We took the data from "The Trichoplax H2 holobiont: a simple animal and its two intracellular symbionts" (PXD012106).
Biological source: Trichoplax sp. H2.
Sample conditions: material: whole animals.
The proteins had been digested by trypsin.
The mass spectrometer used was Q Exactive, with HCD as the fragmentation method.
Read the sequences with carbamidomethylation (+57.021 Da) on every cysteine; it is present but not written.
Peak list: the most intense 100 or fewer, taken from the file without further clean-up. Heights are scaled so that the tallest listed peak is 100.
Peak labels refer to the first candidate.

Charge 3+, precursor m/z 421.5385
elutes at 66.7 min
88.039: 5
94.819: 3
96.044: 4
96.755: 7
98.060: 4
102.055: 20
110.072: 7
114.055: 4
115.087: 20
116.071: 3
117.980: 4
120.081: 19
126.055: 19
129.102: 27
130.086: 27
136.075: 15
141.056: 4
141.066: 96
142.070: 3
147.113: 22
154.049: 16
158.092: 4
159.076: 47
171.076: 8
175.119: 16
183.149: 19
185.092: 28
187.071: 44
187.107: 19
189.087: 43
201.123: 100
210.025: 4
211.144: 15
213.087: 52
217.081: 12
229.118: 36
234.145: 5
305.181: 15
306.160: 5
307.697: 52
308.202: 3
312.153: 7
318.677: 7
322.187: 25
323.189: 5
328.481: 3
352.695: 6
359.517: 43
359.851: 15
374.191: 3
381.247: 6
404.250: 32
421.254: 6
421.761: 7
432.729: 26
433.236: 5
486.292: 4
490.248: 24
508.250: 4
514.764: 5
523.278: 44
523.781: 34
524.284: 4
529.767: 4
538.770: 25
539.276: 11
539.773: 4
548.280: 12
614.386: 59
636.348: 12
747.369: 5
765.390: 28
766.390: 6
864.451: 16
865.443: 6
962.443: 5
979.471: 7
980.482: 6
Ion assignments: [(147.113, "y_1"), (636.348, "y_5"), (318.677, "y_5++"), (765.390, "y_6"), (864.451, "y_7"), (432.729, "y_7++"), (979.471, "y_8"), (490.248, "y_8++"), (538.770, "y_9++"), (359.517, "y_9+++"), (187.071, "b_2"), (129.102, "y_1-H2O"), (130.086, "y_1-NH3"), (747.369, "y_6-H2O"), (374.191, "y_6-H2O++"), (962.443, "y_8-NH3"), (529.767, "y_9-H2O++"), (159.076, "a_2"), (312.153, "int(PDV)"), (88.039, "imm(D)"), (102.055, "imm(E)"), (120.081, "imm(F)"), (359.851, "y_9+++ iso1"), (539.276, "y_9++ iso1"), (539.773, "y_9++ iso2"), (766.390, "y_6 iso1"), (980.482, "y_8 iso1")]
Suggested sequence: ADPDVEFRGEK
Confidence: 99%
PTMs: none; Theoretical neutral mass: 1261.5939 Da; Error: -0.2 ppm; Backbone bonds with an ion: 6 of 10; Protein: Aminopeptidase (TRIADDRAFT_63531, B3RHX6); Location: 6-16; Neutral mass: 1261.594 Da